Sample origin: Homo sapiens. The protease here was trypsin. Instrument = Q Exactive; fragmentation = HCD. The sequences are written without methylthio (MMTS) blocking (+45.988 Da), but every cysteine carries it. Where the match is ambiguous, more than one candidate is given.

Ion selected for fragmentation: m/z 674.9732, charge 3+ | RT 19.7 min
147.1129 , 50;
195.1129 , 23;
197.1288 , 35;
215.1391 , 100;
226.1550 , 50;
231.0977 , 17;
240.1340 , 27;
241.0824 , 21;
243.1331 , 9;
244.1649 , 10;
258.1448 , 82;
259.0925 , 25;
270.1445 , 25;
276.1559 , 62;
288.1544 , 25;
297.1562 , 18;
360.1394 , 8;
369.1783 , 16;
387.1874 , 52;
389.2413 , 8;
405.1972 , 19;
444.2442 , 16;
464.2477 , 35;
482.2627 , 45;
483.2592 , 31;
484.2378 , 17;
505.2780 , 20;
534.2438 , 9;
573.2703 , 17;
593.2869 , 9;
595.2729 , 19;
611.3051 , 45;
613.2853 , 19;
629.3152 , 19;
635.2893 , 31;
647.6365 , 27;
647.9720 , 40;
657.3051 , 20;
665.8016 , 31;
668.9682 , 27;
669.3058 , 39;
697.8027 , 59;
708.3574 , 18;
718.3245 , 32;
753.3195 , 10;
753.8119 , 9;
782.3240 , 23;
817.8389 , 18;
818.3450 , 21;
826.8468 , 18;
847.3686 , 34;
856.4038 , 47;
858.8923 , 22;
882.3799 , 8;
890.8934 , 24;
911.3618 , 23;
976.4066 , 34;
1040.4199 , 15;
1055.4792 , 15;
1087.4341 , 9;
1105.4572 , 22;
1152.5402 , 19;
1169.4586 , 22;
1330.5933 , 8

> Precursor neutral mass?
With 1.00728 as the proton mass, (m/z − 1.00728) × 3 = 2021.898 Da.

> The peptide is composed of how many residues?
Its length is 16 residues.

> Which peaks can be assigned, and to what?
147.1129 is y1 | 215.1391 is a2 | 226.1550 is int PK | 231.0977 is int TE | 241.0824 is int EE-H2O | 243.1331 is b2 | 258.1448 is y2-H2O | 259.0925 is int EE | 276.1559 is y2 | 360.1394 is int TEE | 387.1874 is y3-H2O | 405.1972 is y3 | 482.2627 is b4-H2O | 484.2378 is int KEEP | 534.2438 is y4 | 611.3051 is b5-H2O | 613.2853 is int PKEEE | 629.3152 is b5 | 635.2893 is y5 | 665.8016 is y11-CH4SO++ | 668.9682 is precursor-H2O+++ | 669.3058 is precursor-H2O+++ isotope | 697.8027 is y11++ | 708.3574 is b6-H2O | 718.3245 is y6-CH4SO | 753.3195 is y12-H2O++ | 753.8119 is y12-NH3++ | 782.3240 is y6 | 817.8389 is y13-H2O++ | 818.3450 is y13-H2O++ isotope | 826.8468 is y13++ | 847.3686 is y7-CH4SO | 858.8923 is y14-CH4SO++ | 882.3799 is y14-NH3++ | 890.8934 is y14++ | 911.3618 is y7 | 976.4066 is y8-CH4SO | 1105.4572 is y9-CH4SO | 1169.4586 is y9 | 1330.5933 is y11-CH4SO

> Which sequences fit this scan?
{"EIKEEPKEEEM[Oxidation]TEEEK": "99%"}

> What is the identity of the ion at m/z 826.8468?
The peak at m/z 826.8468 is y13++: the last 13 residues (EEPKEEEMTEEEK), charge 2+.

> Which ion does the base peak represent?
m/z 215.1391 is due to a2, that is, the first 2 residues (EI), charge 1+, minus CO.

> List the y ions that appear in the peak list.
y1, y2, y3, y4, y5, y6, y7, y9, y11, y13 and y14.